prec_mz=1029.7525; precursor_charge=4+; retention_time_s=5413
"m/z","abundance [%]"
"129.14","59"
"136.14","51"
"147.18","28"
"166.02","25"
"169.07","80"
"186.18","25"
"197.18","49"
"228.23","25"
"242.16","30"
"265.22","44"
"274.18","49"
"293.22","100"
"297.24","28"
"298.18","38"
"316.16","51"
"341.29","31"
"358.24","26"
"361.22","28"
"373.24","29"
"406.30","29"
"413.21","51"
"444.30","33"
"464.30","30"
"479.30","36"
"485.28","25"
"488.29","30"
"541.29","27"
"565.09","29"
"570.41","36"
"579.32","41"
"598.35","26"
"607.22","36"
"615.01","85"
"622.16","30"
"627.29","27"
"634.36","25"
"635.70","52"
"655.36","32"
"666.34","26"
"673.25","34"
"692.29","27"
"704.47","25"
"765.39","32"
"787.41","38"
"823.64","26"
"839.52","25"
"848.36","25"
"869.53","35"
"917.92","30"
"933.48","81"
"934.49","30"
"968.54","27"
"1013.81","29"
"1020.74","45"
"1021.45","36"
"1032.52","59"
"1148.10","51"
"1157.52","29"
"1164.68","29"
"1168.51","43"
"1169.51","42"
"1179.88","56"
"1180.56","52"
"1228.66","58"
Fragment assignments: y1 +K 147.18, y3 +TI 361.22, y6 +LTE 704.47, y21^2 1179.88, y21^3 787.41, b3 +TGD 274.18, b4 +V 373.24, b5 +D 488.29, b7 +GK 673.25, b11^2 485.28, b13 +GM 1157.52, b13^2 579.32, b15^2 +LL 692.29, y1-H2O 129.14, y2-H2O 242.16
Best candidate: TGDVDGKPAAGGMLLQVM(+15.99)PAQNAQAEDFDHLAM(+15.99)LTETIK (90%)
Molecular formula: C175H283N47O61S3 | Cleavages seen: 11 of 38 | Measured neutral mass: 4114.981 Da | Stretches of unproven order: T1-D3, G6-K7, P8-G11, G12-M13, Q16-M18, P19-M33, L34-E36, T37-I38

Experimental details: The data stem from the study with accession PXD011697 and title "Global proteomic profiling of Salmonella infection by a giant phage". Taxonomy: Salmonella phage SPN3US. The digesting enzyme was trypsin. Instrument: Orbitrap Fusion Lumos. Low-resolution MS/MS; allow 0.5 m/z on fragment masses.